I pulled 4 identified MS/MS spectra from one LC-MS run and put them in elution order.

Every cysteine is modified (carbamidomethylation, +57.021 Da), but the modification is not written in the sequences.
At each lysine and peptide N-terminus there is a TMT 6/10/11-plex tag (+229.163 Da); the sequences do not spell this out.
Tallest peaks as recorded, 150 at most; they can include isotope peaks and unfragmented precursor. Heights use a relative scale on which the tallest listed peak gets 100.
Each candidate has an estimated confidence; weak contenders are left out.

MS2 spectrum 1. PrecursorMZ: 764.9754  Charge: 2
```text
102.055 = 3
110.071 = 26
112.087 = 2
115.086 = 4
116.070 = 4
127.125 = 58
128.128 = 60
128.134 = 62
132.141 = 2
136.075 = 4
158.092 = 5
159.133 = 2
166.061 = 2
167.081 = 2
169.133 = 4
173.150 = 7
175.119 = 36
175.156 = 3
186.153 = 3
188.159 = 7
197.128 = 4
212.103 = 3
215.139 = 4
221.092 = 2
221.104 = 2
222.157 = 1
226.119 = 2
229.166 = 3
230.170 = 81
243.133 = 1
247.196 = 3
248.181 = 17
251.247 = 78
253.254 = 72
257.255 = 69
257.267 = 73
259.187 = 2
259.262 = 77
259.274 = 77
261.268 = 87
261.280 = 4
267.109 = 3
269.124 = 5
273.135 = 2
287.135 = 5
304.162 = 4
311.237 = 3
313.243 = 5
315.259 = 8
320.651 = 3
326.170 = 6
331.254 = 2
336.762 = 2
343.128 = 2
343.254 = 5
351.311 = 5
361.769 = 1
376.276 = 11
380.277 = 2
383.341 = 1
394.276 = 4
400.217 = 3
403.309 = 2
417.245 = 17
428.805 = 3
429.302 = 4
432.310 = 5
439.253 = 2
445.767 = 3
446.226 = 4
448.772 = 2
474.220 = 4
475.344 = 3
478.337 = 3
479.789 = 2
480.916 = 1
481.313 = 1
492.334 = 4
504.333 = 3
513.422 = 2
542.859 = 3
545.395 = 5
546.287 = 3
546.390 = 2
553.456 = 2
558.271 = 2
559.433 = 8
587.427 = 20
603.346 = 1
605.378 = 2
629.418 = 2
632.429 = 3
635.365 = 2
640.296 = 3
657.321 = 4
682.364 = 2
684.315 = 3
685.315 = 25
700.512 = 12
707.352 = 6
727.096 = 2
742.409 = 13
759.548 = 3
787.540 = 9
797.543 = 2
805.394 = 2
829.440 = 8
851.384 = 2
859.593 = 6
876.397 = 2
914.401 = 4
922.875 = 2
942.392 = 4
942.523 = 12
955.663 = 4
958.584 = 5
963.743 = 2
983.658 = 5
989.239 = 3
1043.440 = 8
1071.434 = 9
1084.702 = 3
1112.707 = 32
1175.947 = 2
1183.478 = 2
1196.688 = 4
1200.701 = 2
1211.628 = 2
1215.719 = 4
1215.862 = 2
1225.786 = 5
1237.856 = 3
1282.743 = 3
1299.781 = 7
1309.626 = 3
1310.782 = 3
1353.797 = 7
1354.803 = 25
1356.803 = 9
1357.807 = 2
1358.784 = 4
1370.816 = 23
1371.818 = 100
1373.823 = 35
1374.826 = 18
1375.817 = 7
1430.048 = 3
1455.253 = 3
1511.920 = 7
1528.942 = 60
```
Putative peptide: KISPVELER
ID confidence: 0.90
Calculated monoisotopic mass: 1527.9390 Da
Labelled peaks: 102.055: Imm-E, 112.087: Imm-R-NH3, 127.125: tag reporter, 128.128: tag reporter, 128.134: tag reporter, 158.092: y1-NH3, 175.119: y1, 230.170: cleaved tag, 287.135: y2-NH3, 304.162: y2, 400.217: y3-NH3, 417.245: y3, 492.334: b5 2+, 546.287: y4, 559.433: a1, 587.427: b1, 700.512: b2, 742.409: y6, 759.548: a3, 787.540: b3, 829.440: y7, 942.523: y8, 955.663: a5, 983.658: b5, 1112.707: b6, 1225.786: b7, 1528.942: p

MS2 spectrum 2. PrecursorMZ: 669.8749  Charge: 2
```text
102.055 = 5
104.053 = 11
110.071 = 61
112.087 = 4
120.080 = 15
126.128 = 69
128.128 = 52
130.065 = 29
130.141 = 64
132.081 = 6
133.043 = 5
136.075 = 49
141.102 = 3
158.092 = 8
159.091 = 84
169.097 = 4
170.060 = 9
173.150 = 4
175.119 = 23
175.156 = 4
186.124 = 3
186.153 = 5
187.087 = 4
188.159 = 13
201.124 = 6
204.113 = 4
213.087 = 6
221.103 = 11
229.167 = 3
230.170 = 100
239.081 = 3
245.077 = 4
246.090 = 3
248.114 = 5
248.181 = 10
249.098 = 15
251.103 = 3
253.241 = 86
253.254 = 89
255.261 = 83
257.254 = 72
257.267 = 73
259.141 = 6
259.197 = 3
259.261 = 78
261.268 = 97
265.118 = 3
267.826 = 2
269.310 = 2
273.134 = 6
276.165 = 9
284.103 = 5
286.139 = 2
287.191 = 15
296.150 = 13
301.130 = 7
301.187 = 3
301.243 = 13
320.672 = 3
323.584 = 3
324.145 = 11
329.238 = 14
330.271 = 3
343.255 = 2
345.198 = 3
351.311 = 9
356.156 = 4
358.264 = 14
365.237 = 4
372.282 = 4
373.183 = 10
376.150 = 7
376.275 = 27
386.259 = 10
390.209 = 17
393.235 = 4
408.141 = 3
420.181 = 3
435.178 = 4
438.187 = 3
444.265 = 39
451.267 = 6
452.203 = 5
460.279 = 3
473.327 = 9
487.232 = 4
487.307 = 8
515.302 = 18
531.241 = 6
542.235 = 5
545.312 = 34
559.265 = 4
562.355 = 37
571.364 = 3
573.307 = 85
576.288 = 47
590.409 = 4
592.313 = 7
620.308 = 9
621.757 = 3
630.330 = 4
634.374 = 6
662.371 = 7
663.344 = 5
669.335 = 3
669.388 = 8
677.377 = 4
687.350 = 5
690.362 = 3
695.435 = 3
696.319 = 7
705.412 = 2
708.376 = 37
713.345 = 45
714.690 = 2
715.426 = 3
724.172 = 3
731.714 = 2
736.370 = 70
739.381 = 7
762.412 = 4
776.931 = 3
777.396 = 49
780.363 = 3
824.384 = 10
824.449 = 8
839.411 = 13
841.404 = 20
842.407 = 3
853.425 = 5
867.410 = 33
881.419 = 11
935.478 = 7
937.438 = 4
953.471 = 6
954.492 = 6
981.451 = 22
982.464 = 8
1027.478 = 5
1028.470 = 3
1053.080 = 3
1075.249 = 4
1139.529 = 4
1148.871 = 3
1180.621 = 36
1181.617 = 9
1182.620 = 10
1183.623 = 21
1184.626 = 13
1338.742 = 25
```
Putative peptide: GVEFDWK
ID confidence: 0.90
Calculated monoisotopic mass: 1337.7385 Da
Labelled peaks: 102.055: Imm-E, 120.080: Imm-F, 126.128: tag reporter, 128.128: tag reporter, 130.141: tag reporter, 159.091: Imm-W, 230.170: cleaved tag, 259.197: a1, 287.191: b1, 358.264: a2, 376.275: y1, 386.259: b2, 487.307: a3, 515.302: b3, 562.355: y2, 634.374: a4, 662.371: b4, 677.377: y3, 777.396: b5, 824.449: y4, 935.478: y5-H2O, 1338.742: p
Looks chimeric with: VDEYMNWQHWNTR [z=3] - 175.119: y1, 276.165: y2, 390.209: y3, 444.265: b2, 573.307: b3, 576.288: y4, 713.345: y5, 736.370: b4, 841.404: y6, 867.410: b5, 981.451: b6, 1027.478: y7

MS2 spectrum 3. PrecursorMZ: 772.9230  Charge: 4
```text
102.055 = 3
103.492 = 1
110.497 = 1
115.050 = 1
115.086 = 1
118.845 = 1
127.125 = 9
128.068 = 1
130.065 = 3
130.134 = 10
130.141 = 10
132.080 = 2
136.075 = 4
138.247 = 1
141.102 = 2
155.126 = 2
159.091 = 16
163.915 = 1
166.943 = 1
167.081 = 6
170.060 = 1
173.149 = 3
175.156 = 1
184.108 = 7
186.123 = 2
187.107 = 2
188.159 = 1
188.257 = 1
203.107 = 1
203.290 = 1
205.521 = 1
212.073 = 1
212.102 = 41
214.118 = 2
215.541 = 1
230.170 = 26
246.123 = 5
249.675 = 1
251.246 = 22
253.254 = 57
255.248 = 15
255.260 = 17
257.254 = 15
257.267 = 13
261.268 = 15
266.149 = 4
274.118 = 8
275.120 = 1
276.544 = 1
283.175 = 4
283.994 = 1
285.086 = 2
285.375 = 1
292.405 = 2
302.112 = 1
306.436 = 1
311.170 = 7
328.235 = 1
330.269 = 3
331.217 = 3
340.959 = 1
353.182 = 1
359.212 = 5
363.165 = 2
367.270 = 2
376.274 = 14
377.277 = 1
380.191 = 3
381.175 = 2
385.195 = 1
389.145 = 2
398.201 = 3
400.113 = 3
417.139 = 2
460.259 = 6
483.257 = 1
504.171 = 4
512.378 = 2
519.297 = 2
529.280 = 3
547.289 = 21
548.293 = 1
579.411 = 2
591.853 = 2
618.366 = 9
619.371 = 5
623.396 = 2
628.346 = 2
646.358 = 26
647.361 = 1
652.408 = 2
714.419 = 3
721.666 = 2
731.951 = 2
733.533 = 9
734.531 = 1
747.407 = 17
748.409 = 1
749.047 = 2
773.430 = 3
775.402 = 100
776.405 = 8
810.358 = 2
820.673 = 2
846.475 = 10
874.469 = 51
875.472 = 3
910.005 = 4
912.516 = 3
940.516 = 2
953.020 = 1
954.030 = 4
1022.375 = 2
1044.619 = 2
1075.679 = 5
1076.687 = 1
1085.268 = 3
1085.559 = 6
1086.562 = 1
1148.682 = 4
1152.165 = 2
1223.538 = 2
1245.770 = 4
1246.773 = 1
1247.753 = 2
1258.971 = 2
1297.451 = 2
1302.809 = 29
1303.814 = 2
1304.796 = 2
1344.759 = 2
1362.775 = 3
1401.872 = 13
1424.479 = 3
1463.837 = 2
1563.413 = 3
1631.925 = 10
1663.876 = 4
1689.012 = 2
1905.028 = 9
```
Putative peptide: ETSVEVPNVSWDDVGGLENVKK
ID confidence: 0.99
Calculated monoisotopic mass: 3087.6697 Da
Labelled peaks: 102.055: Imm-E, 115.050: int. GG, 127.125: tag reporter, 130.134: tag reporter, 130.141: tag reporter, 159.091: Imm-W, 184.108: int. PN-CO, 186.123: int. NV-CO, 187.107: int. SV, 212.102: int. PN, 214.118: int. NV, 230.170: cleaved tag, 246.123: int. SW-CO, 274.118: int. SW, 275.120: int. SW M+1, 302.112: int. WD, 311.170: int. VPN, 331.217: a1, 359.212: b1, 367.270: y2 2+, 376.274: y1, 377.277: y1 M+1, 389.145: int. SWD, 398.201: int. PNVS, 417.139: int. WDD, 460.259: b2, 504.171: int. SWDD, 519.297: a3, 529.280: b3-H2O, 547.289: b3, 548.293: b3 M+1, 618.366: a4, 619.371: a4 M+1, 623.396: y7 2+, 628.346: b4-H2O, 646.358: b4, 647.361: b4 M+1, 733.533: y2, 734.531: y2 M+1, 747.407: a5, 748.409: a5 M+1, 775.402: b5, 776.405: b5 M+1, 846.475: a6, 874.469: b6, 875.472: b6 M+1, 953.020: y13 2+, 1075.679: y5, 1076.687: y5 M+1, 1085.559: b8, 1086.562: b8 M+1, 1245.770: y7, 1246.773: y7 M+1, 1302.809: y8, 1303.814: y8 M+1, 1401.872: y9, 1631.925: y11, 1905.028: y13

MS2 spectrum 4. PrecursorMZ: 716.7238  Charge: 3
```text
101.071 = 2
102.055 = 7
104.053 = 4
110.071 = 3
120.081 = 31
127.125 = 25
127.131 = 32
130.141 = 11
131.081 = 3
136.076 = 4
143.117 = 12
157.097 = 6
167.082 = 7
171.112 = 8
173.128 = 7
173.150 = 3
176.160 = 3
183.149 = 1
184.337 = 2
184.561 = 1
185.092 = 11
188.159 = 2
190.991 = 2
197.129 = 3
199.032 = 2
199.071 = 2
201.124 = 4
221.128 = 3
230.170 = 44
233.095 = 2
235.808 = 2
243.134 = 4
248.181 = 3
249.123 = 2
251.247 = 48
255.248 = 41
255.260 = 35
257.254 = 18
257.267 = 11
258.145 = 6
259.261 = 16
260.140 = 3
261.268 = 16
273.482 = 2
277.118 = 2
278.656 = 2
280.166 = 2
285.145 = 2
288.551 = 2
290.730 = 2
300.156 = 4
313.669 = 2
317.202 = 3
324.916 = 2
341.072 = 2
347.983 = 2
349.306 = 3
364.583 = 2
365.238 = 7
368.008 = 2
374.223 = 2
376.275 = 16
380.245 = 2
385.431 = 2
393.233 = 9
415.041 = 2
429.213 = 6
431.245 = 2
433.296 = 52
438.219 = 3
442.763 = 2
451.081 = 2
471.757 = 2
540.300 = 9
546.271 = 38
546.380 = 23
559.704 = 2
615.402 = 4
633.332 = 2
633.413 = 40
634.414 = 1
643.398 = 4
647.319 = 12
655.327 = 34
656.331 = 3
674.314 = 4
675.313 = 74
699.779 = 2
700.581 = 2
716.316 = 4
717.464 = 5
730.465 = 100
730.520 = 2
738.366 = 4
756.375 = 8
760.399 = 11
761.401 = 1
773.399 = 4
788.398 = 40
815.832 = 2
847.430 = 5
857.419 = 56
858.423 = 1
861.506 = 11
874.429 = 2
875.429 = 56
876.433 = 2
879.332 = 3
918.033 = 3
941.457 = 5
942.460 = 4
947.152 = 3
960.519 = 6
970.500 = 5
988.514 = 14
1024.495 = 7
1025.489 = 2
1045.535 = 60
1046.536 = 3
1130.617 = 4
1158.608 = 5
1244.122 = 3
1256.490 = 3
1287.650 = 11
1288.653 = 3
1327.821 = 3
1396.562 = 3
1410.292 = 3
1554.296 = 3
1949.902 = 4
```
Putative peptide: SGGDELSLGLEMPSLGK
ID confidence: 0.99
Calculated monoisotopic mass: 2147.1550 Da
Labelled peaks: 102.055: Imm-E, 104.053: Imm-M, 127.125: tag reporter, 127.131: tag reporter, 130.141: tag reporter, 143.117: int. LG-CO, 157.097: int. PS-CO, 167.082: int. PS-H2O, 171.112: int. LG, 173.128: int. LS-CO, 185.092: int. PS, 201.124: int. LS, 230.170: cleaved tag, 243.134: int. EL, 258.145: int. SLG, 300.156: int. GLE, 317.202: b1, 374.223: b2, 376.275: y1, 429.213: int. MPSL, 431.245: b3, 433.296: y2, 546.271: b4, 546.380: y3, 615.402: y4-H2O, 633.413: y4, 634.414: y4 M+1, 647.319: a5, 675.313: b5, 730.465: y5, 760.399: a6, 761.401: a6 M+1, 788.398: b6, 847.430: a7, 857.419: b7-H2O, 858.423: b7-H2O M+1, 861.506: y6, 875.429: b7, 876.433: b7 M+1, 960.519: a8, 970.500: b8-H2O, 988.514: b8, 1045.535: b9, 1046.536: b9 M+1, 1130.617: a10, 1158.608: b10, 1287.650: b11, 1288.653: b11 M+1

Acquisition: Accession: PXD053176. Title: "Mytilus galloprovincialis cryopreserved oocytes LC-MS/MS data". Sample: Mytilus galloprovincialis. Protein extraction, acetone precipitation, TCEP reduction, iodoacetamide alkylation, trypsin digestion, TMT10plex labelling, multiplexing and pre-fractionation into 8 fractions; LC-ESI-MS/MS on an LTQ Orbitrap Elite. Protein digestion was performed with trypsin. These spectra were measured on LTQ Orbitrap Elite.